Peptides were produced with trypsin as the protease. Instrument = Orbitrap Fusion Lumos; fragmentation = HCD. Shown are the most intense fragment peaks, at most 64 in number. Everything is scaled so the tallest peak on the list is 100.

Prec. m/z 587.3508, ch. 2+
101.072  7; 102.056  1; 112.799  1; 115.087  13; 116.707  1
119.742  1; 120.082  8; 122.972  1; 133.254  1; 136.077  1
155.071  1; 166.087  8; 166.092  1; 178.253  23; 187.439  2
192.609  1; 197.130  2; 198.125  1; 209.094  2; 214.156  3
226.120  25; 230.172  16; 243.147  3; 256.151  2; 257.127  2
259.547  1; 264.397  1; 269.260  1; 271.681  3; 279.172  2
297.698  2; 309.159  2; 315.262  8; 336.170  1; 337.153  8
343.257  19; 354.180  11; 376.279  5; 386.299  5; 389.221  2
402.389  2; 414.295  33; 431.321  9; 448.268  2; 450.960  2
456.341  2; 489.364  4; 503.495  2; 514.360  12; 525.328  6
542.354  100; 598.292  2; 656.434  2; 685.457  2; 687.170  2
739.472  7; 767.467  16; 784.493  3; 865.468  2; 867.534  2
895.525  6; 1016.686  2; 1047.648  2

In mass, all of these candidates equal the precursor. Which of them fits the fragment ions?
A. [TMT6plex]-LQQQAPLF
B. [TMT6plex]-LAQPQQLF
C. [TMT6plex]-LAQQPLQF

It is B, [TMT6plex]-LAQPQQLF. Matched b and y ion counts: 4 for A, 7 for B and 5 for C.

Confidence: near certain
Ion assignments: y1 (166.087); y2 (279.172); b1 (343.257); b2 (414.295); b3 (542.354); b5 (767.467); b6 (895.525); y3-H2O (389.221); b3-NH3 (525.328); a1 (315.262); a2 (386.299); a3 (514.360); a5 (739.472); a6 (867.534); int QP-CO (198.125); int QP (226.120); int QQ (257.127); int QPQ (354.180); immonium Q (101.072); immonium F (120.082); cleaved tag (230.172)